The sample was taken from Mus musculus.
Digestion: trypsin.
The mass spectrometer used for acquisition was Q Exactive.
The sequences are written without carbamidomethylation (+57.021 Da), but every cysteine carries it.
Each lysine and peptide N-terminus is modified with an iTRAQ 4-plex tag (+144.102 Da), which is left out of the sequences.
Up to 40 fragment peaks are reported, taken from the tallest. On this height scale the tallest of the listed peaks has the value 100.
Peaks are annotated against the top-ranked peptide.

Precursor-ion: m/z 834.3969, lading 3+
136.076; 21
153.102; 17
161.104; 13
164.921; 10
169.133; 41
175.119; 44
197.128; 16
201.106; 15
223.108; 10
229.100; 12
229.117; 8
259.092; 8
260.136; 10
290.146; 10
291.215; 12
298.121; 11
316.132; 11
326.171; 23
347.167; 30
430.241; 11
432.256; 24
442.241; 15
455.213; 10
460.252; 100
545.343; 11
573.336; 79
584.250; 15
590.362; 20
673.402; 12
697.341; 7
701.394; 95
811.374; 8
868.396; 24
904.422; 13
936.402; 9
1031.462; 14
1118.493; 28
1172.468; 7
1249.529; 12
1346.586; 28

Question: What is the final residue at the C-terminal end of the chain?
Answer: It is arginine (R).

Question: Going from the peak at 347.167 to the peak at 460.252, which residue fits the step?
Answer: The difference is 113.085, which corresponds to leucine or isoleucine (L/I), residue mass 113.084.

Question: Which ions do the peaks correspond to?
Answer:
ion	m/z
y1 +R	175.119
y2 +D	290.146
y4 +MY	584.250
y6 +NI	811.374
y7 +G	868.396
y8 +Y	1031.462
y9 +S	1118.493
y10 +M	1249.529
y11 +P	1346.586
b1 +D	260.136
b2 +S	347.167
b3 +I	460.252
b4 +L	573.336
b5 +Q	701.394
b3-H2O	442.241
a3	432.256
a4	545.343
a5	673.402
int. PV-CO	169.133
int. PV	197.128
int. PM-CO	201.106
int. PM	229.100
int. VE	229.117
int. EE	259.092
int. PMS-H2O	298.121
int. PMS	316.132
int. PVE	326.171
int. PVEE	455.213
Y immonium	136.076

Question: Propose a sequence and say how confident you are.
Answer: DSILQPVEEPMSYGNIMYDR [high, 99%]

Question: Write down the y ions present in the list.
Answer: y1, y2, y4, y6, y7, y8, y9, y10 and y11.

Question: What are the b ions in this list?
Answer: b1, b2, b3, b4 and b5.

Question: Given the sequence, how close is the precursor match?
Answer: Referenced to the computed m/z of 834.3985, the error is -1.9 ppm.